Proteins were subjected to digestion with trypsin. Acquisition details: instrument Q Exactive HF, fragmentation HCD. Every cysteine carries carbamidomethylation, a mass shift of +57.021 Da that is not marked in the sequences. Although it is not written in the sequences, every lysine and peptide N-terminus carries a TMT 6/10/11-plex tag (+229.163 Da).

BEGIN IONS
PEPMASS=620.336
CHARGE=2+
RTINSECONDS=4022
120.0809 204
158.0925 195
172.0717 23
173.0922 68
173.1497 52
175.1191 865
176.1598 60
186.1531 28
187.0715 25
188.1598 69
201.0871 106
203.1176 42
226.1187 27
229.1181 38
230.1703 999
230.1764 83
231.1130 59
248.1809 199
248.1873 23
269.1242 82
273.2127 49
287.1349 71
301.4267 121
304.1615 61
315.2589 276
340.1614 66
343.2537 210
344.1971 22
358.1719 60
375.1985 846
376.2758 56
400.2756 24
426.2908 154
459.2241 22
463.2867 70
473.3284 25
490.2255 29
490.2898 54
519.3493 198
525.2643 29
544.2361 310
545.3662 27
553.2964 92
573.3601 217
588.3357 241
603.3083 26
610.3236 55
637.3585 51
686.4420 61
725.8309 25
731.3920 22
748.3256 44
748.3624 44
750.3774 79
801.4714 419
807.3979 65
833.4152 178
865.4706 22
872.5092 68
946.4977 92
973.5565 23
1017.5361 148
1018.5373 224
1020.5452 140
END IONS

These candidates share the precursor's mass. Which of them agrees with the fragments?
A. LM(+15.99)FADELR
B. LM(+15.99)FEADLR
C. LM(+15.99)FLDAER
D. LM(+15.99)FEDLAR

C fits best. Matched b and y fragment ions: 6 for A, 6 for B, 10 for C and 6 for D.

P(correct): 99%
Ions assigned: [(120.0809, "imm F"), (158.0925, "y_1-NH3"), (175.1191, "y_1"), (230.1703, "tag ion"), (287.1349, "y_2-NH3"), (304.1615, "y_2"), (315.2589, "a_1"), (343.2537, "b_1"), (358.1719, "y_3-NH3"), (375.1985, "y_3"), (426.2908, "b_2-CH4SO"), (490.2255, "y_4"), (490.2898, "b_2"), (573.3601, "b_3-CH4SO"), (588.3357, "prec-CH4SO^2"), (603.3083, "y_5"), (637.3585, "b_3"), (686.4420, "b_4-CH4SO"), (750.3774, "y_6"), (801.4714, "b_5-CH4SO"), (833.4152, "y_7-CH4SO"), (865.4706, "b_5"), (872.5092, "b_6-CH4SO")]